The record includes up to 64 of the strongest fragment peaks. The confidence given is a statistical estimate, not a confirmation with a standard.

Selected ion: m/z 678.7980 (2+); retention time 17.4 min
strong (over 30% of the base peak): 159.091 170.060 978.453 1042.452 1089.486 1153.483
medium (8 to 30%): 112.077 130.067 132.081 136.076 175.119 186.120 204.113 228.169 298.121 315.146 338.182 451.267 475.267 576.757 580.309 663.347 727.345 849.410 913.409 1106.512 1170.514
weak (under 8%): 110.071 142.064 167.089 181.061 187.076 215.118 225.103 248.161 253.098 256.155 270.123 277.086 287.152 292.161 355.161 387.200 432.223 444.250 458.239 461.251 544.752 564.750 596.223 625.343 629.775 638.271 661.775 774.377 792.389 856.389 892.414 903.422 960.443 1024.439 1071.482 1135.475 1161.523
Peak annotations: 175.119 (y1 +R), 338.182 (y2 +Y), 451.267 (y3 +L), 580.309 (y4 +E), 727.345 (y5 +M(+15.99)), 913.409 (y6 +E(+57.02)), 1042.452 (y7 +E), 1170.514 (y8 +Q), 315.146 (b2 +WQ), 663.347 (y5-CH4SO), 849.410 (y6-CH4SO), 978.453 (y7-CH4SO), 1024.439 (y7-H2O), 1106.512 (y8-CH4SO), 1153.483 (y8-NH3), 576.757 (y8-H2O²⁺), 298.121 (b2-NH3), 287.152 (a2), 136.076 (Y immonium), 159.091 (W immonium)
Interpretation: WQEE(+57.02)M(+15.99)ELYR, 45%; or WQE(+57.02)EM(+15.99)ELYR, 30%
Observed mass: 1355.581 Da

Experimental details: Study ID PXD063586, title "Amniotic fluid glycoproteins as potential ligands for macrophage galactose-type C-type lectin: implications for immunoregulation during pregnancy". This one is from Homo sapiens. The sample: material: amniotic fluid. Proteolysis: trypsin. The measurements were made on Orbitrap Exploris 480.